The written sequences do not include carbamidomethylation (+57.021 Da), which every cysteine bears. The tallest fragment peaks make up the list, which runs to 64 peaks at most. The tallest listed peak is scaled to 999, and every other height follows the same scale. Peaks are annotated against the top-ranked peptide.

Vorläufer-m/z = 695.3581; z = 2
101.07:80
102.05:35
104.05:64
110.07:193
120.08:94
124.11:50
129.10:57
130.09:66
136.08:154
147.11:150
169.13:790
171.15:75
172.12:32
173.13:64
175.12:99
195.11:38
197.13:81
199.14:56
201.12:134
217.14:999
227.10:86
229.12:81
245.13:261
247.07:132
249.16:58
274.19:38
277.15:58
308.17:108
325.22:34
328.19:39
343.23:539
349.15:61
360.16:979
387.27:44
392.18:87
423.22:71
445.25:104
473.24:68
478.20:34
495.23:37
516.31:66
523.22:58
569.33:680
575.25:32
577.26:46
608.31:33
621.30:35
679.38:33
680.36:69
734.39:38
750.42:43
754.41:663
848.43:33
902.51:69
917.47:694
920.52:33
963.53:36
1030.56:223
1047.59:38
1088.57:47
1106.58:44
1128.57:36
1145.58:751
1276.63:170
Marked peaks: y1 +K (147.11), y3 +PV (343.23), y5 +PE (569.33), y7 +GQ (754.41), y8 +Y (917.47), y9 +L (1030.56), y10 +D (1145.58), y11 +M (1276.63), b2 +IM (245.13), b3 +D (360.16), b4 +L (473.24), y1-H2O (129.10), y1-NH3 (130.09), y3-H2O (325.22), y6-H2O (679.38), y6-NH3 (680.36), y10-NH3 (1128.57), a2 (217.14), a4 (445.25), internal PV-CO (169.13), internal PV (197.13), internal DL-CO (201.12), internal PE (227.10), internal DL (229.12), internal MD (247.07), internal LY-CO (249.16), internal LY (277.15), internal YGQ (349.15), internal DLY (392.18), internal PEPV (423.22), internal MDLY (523.22), Imm-Q (101.07), Imm-E (102.05), Imm-M (104.05), Imm-Y (136.08)
Best hit: IMDLYGQPEPVK (secure, 99%)
Modifications: none
Elemental formula: C63H100N14O19S
Theoretical neutral mass: 1388.7010 Da
Intensity explained: 84%
Bond coverage: 8 of 11
Source protein: Interleukin-36 gamma (IL36G, Q9NZH8)
Protein positions: 104-115
Protein's organism: Homo sapiens
Residues whose order the peaks leave open: G6-Q7, P8-E9, P10-V11

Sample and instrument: The sample under study is from Homo sapiens. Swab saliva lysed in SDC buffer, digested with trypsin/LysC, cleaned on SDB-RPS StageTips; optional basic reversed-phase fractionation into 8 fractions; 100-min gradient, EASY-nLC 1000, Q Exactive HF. Sample conditions: material: saliva; clinical group: healthy; fraction: 4. The proteins were cleaved with trypsin. Frag. method: HCD.